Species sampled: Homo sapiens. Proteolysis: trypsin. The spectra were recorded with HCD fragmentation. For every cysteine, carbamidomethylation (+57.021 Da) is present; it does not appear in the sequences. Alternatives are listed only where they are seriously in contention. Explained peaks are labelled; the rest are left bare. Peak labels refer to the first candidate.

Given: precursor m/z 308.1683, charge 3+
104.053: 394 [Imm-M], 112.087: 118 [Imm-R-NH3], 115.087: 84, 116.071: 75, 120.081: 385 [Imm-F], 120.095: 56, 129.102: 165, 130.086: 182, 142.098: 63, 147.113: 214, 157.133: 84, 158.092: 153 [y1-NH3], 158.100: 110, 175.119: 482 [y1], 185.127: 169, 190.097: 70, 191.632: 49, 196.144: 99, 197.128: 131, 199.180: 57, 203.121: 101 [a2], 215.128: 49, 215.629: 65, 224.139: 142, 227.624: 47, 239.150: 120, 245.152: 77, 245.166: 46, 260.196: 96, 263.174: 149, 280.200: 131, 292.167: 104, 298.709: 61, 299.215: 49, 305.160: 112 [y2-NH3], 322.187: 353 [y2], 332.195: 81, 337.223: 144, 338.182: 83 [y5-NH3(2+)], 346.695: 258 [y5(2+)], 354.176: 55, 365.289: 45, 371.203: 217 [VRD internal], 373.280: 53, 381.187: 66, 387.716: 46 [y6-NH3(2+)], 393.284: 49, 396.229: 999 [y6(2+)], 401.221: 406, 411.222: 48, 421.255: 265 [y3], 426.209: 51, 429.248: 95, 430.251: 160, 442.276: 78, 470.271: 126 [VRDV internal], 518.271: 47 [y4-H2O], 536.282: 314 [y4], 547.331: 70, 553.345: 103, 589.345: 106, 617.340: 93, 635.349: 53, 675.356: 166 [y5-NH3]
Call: MVRDVFR
ID confidence: very strong, 99%
Mods: none; Error: -2.6 ppm; Explained intensity: 51%; Backbone bonds with an ion: 6 of 6; Species: Homo sapiens; Observed mass: 921.483 Da; Residues the ladder does not order: none